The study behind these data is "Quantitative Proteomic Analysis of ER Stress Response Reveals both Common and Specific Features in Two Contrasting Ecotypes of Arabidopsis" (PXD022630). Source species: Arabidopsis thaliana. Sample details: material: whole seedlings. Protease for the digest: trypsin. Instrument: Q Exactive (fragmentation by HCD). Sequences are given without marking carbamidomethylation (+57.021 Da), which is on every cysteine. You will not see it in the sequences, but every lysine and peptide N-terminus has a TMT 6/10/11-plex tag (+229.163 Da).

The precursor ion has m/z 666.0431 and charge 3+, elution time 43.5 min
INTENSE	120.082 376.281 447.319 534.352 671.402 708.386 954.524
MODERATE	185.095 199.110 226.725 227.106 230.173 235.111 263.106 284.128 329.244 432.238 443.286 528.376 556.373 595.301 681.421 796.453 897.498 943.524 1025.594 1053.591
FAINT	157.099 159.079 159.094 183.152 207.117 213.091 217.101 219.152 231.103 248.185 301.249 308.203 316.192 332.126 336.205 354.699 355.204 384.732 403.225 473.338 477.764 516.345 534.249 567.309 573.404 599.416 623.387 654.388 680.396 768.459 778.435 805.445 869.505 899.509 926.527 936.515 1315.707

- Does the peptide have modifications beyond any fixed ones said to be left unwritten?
  The answer is no.

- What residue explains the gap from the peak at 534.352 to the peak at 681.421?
  The spacing of 147.069 matches phenylalanine (F), whose residue mass is 147.068.

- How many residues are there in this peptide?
  It has 14 residues.

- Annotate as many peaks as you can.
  {"b4+": 671.402, "F immonium": 120.082, "y3+": 534.352, "b7+": 954.524, "y2+": 447.319, "y1+": 376.281, "tag ion": 230.173, "y4+": 681.421, "PEG internal": 284.128, "y5+": 796.453, "DP-CO internal": 185.095, "PE internal": 227.106, "b6+": 897.498, "b3+": 556.373, "FD internal": 263.106, "FS internal": 235.111, "y6+": 943.524, "b8+": 1053.591, "b2+": 443.286, "b1+": 329.244, "a3+": 528.376, "PE-CO internal": 199.110, "a8+": 1025.594, "a1+": 301.249, "a6+": 869.505, "DP internal": 213.091, "FS-H2O internal": 217.101, "b5+": 768.459, "a7+": 926.527, "y5-H2O+": 778.435, "y3-H2O+": 516.345, "GV internal": 157.099, "SA internal": 159.079, "FS-CO internal": 207.117, "b7-H2O+": 936.515}

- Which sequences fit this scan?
  VNLDPEGVFDFSAK (very high, 99%)

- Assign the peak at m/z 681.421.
  The ion y4+ accounts for m/z 681.421: the last 4 residues (FSAK), charge 1+.

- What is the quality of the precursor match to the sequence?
  By calculation the m/z is 666.0312, which means an error of +17.8 ppm.

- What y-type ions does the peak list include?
  y1, y2, y3, y4, y5 and y6.

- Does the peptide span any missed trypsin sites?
  No missed cleavages.